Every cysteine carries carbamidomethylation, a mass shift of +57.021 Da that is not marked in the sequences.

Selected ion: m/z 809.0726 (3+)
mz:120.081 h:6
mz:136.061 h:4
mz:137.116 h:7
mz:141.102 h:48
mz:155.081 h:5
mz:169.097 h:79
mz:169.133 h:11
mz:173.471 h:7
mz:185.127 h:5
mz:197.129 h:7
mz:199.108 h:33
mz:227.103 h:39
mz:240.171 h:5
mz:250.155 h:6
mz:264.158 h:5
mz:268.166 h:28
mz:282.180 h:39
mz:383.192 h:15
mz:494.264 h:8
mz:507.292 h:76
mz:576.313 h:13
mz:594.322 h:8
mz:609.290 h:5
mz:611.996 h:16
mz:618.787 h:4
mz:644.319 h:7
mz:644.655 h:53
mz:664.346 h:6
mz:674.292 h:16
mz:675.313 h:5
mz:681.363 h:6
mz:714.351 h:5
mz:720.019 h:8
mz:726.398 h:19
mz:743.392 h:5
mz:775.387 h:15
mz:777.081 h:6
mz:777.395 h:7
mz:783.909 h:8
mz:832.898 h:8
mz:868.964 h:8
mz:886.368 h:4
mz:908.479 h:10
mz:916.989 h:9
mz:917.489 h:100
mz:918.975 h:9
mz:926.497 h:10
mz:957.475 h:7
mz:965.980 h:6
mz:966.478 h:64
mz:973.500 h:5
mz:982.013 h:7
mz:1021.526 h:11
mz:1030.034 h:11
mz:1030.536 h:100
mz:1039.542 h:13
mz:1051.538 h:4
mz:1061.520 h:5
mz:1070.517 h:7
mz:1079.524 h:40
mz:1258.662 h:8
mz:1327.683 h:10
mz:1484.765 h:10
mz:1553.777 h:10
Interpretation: APVPEPGLDLSLSPR(+10)PDS(ph)PQPR(+10)
Posterior probability: 99%
Also possible: none in contention
PTMs: a heavy SILAC label on R15, phosphorylation on S18 and a heavy SILAC label on R22; Molecular formula: C90[13C]12H166N21[15N]8O36P; Precursor mass error: +0.3 ppm; Bonds covered: 11 of 21; Source protein: Protein phosphatase 1 regulatory subunit 35 (PPP1R35, Q8TAP8); Location: 35-56; Protein's organism: Homo sapiens; Order not shown by the fragments: A1-P2, P4-E5, P6-L8, L10-L12, S13-R15, P16-D17, P19-Q20
Annotated peaks: a2 141.102, internal PG 155.081, b2 169.097, internal PV-28 169.133, y1 185.127, internal PV 197.129, internal PE-28 199.108, internal PE 227.103, a3 240.171, b3-18 250.155, b3 268.166, y2 282.180, internal PGLD 383.192, b5 494.264, y4 507.292, y5-98 576.313, internal PEPGLD 609.290, y10(2+) 618.787, y5 674.292, y19(3+) 720.019, y13-98(2+) 726.398, y13(2+) 775.387, y14-98(2+) 783.909, y14(2+) 832.898, y16-98(2+) 868.964, y7 886.368, y17-98(2+) 917.489, y17-18(2+) 957.475, y17(2+) 966.478, y18-98(2+) 982.013, y19-98(2+) 1030.536, y19-18(2+) 1070.517, y19(2+) 1079.524, b13-18 1258.662

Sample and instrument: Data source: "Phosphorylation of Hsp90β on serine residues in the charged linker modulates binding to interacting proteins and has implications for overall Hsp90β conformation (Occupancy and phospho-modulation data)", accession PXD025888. Organism: Homo sapiens. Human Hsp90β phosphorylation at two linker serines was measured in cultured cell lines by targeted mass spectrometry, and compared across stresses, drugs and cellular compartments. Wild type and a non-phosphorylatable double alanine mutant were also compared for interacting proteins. Acquisition instrument: Orbitrap Fusion.